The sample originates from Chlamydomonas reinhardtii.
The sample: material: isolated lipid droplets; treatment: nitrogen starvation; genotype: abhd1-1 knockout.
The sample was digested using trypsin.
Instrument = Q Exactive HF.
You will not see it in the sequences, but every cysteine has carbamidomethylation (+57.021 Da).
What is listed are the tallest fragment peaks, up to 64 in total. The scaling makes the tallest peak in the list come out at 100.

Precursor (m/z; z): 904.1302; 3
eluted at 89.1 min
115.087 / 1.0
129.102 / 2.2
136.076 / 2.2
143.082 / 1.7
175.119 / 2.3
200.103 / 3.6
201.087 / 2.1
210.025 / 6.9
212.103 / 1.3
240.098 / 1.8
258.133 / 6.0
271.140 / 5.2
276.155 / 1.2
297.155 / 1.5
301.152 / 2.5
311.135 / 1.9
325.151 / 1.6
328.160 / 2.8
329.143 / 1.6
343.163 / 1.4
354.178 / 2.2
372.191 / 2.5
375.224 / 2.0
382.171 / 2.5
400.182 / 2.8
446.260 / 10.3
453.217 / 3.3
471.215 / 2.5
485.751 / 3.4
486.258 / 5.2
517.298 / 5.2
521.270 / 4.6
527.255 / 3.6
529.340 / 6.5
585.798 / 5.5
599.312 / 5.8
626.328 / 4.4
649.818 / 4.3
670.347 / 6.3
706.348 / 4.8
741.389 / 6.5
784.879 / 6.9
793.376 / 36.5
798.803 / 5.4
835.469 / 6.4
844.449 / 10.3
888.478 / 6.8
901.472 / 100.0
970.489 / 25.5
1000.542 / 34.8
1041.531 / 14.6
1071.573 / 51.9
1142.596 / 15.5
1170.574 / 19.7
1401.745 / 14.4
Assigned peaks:
y2 +EK 276.155
y3 +V 375.224
y4 +A 446.260
y5 +A 517.298
y8 +AQQ 844.449
y9 +G 901.472
y10 +V 1000.542
y11 +A 1071.573
y12 +A 1142.596
b2 +AA 143.082
b4 +EA 343.163
b5 +Q 471.215
b6 +K 599.312
b7 +A 670.347
b8 +A 741.389
b11 +SAA 970.489
b11²⁺ 485.751
b12 +A 1041.531
b12²⁺ 521.270
b13 +E 1170.574
b13²⁺ 585.798
b14²⁺ +Q 649.818
b17²⁺ +AQA 784.879
y1-H2O 129.102
b4-H2O 325.151
b5-H2O 453.217
a2 115.087
int(AQ) 200.103
int(AE) 201.087
int(AQA) 271.140
int(AASA) 301.152
int(EAQ-H2O) 311.135
int(QAQ) 328.160
int(EAQ) 329.143
int(AEAQ) 400.182
Call: AAEAQKAASAAAEQAQAAAVGAQQAAVEK 99%
Formula: C112H188N36O42 | Theoretical neutral mass: 2709.3682 Da | Share of listed intensity explained: 75% | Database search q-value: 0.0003 | Protein: ADP-ribosylglycohydrolase (CHLRE_11g477950v5, A0A2K3D8I0) | Position in protein: 569-597